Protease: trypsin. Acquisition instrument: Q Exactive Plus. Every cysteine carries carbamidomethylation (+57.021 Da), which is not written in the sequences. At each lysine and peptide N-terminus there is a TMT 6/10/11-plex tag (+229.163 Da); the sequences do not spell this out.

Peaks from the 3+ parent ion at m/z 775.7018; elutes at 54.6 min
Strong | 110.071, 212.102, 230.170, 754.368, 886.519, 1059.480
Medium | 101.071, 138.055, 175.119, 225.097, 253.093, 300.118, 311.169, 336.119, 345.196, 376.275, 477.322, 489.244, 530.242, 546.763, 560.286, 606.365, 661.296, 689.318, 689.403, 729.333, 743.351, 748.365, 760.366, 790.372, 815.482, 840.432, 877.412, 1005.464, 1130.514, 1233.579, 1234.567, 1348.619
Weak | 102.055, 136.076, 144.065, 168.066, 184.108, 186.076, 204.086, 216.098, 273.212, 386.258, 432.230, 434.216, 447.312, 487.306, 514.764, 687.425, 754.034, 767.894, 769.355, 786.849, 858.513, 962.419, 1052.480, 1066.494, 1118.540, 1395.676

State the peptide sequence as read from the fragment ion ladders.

The precursor is at m/z 775.7018, its charge is 3+, and its neutral mass is 2324.084 Da.

y series (read from the C-terminus; start 19.018, water plus a proton):
y1 376.275: +357.257 = K(+229.16)
y2 477.322: +101.047 = T
y3 606.365: +129.043 = E
y5 840.432: +234.067 = a gap, perhaps M(+15.99) + S
From: last y ion; to: whole peptide (MH+); difference: 1484.66 = residues left unassigned

From the N-terminus, the b series, with one proton (1.007) as its origin:
b1 345.196: +344.189 = D with the terminal +229.16
b2 432.230: +87.034 = S
b3 560.286: +128.056 = Q
b5 790.372: +230.086 = a gap, perhaps E + T
b6 877.412: +87.040 = S
b7 1005.464: +128.052 = Q
b8 1118.540: +113.076 = L/I
b9 1233.579: +115.039 = D
b10 1348.619: +115.040 = D

Given the precursor mass, the b ion at 1348.619 and the y ion at 840.432 break bonds that are 137.05 apart: H

Combined: DSQ[230.086 Da]SQLDDH[234.067 Da]ETK. These steps give only the mass of each gap. Read L as L or I.

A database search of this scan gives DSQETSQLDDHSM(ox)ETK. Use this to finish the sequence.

The gap of 230.086 is ET, calculated 230.090.
The gap of 234.067 is SM(ox), calculated 234.067.
The whole peptide comes to 2324.084 Da, against 2324.084 measured.

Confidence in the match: almost certain, 99%
Fragment matches:
- 376.275: y1
- 477.322: y2
- 606.365: y3
- 840.432: y5
- 489.244: y6^2
- 546.763: y7^2
- 345.196: b1
- 432.230: b2
- 560.286: b3
- 790.372: b5
- 877.412: b6
- 1005.464: b7
- 1118.540: b8
- 1233.579: b9
- 1348.619: b10
- 786.849: b12^2
- 689.403: y4-CH4SO
- 514.764: y7-CH4SO^2
- 754.368: precursor-CH4SO^3
- 101.071: imm Q
- 102.055: imm E
- 110.071: imm H
- 230.170: cleaved tag